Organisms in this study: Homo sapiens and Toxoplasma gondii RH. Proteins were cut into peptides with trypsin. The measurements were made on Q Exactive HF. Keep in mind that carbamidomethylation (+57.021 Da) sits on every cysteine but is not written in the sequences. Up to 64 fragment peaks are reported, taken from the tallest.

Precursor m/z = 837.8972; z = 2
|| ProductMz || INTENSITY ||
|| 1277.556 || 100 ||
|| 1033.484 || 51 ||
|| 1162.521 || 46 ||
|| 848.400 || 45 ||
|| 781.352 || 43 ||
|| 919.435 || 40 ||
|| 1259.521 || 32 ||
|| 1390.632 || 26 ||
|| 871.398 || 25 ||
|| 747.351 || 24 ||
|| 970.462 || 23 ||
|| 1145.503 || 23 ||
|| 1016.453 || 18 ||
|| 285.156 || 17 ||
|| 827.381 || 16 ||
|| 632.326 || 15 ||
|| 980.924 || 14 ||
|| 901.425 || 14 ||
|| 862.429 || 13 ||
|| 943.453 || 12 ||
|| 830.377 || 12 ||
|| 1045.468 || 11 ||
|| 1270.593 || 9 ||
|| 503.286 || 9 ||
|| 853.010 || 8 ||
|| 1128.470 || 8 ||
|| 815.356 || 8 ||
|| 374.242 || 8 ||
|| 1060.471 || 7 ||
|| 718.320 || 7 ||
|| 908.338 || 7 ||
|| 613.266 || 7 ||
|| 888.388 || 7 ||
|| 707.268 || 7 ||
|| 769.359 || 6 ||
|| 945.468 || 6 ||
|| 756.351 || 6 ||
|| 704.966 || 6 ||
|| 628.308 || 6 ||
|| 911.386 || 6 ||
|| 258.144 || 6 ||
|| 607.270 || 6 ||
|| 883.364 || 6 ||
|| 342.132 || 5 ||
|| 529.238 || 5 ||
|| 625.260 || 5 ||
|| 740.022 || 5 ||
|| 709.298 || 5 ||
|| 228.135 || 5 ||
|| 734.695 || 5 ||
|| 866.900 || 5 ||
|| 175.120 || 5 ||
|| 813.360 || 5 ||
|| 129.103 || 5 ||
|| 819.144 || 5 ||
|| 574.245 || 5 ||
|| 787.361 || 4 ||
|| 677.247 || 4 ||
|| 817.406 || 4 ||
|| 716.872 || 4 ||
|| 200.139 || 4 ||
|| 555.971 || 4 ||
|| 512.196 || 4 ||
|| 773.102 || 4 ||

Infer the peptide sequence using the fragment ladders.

With m/z 837.8972 and charge 2+, the precursor has a neutral mass of 1673.780 Da.

The y series goes from the C-terminus, and its starting value is water plus a proton (19.018):
y? 374.242: +355.224 = a gap of unknown composition
y? 503.286: +129.044 = E
y? 632.326: +129.040 = E
y? 747.351: +115.025 = D
y? 848.400: +101.049 = T
y? 919.435: +71.035 = A
y? 1033.484: +114.049 = N
y? 1162.521: +129.037 = E
y? 1277.556: +115.035 = D
y? 1390.632: +113.076 = L/I
Remainder from the last y ion to MH+: 284.16 = a gap that may be Q + R (this step gives no order)

b series, N-terminal residue first, counted from a proton (1.007):
b? 285.156: +284.149 = a gap that may be Q + R (this step gives no order)
b? 756.351: +471.195 = a gap of unknown composition
b? 827.381: +71.030 = A

These singly charged ions give only part of the sequence: {284.149}LDENATDEE{355.224}. Leu and Ile weigh the same, so both are written L.

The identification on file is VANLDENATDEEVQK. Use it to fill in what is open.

284.149: VAN, 284.148 by calculation
355.224: VQK, 355.222 by calculation
Its calculated mass is 1673.774 Da, and the precursor gives 1673.780.

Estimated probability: 99%
Explained peaks:
1277.556 y11
1033.484 y9
1162.521 y10
848.400 y7
919.435 y8
1390.632 y12
747.351 y6
1145.503 y10-NH3
1016.453 y9-NH3
285.156 b3
827.381 b8
632.326 y5
901.425 y8-H2O
503.286 y4
374.242 y3
756.351 b7
258.144 y2-NH3
228.135 NL internal
129.103 y1-H2O
200.139 NL-CO internal